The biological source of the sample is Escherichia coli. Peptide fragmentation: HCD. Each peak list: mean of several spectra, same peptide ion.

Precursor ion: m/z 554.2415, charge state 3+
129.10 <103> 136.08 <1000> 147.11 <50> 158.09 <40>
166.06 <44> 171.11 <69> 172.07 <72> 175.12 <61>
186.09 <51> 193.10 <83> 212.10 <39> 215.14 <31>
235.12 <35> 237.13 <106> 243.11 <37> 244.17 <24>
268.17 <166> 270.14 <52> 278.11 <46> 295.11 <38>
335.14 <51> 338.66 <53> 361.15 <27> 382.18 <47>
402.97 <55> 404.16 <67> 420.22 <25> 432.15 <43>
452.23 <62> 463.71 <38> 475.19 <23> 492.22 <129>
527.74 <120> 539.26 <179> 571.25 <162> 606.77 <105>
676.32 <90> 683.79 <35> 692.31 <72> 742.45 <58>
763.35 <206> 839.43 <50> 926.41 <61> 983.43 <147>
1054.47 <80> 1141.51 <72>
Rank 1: GGYGNASAGYSHSGGYR (secure, 99%)
Molecular formula: C70H97N23O25
Calculated mass: 1659.7026 Da
Explained intensity: 73%
Bonds covered: 12 of 16
Order taken from the database: G1-Y3, G14-Y16
Peak annotations: y1 (175.12), y4 (452.23), y5 (539.26), y6 (676.32), y6 2+ (338.66), y7 (763.35), y7 2+ (382.18), y8 (926.41), y8 2+ (463.71), y9 (983.43), y9 2+ (492.22), y10 (1054.47), y10 2+ (527.74), y11 (1141.51), y11 2+ (571.25), y12 2+ (606.77), y14 2+ (692.31), b3 (278.11), b4 (335.14), y1-NH3 (158.09), y14-NH3 2+ (683.79), b5-NH3 (432.15), int GN (172.07), int NA (186.09), int GNA (243.11), int YSHS (475.19), imm Y (136.08)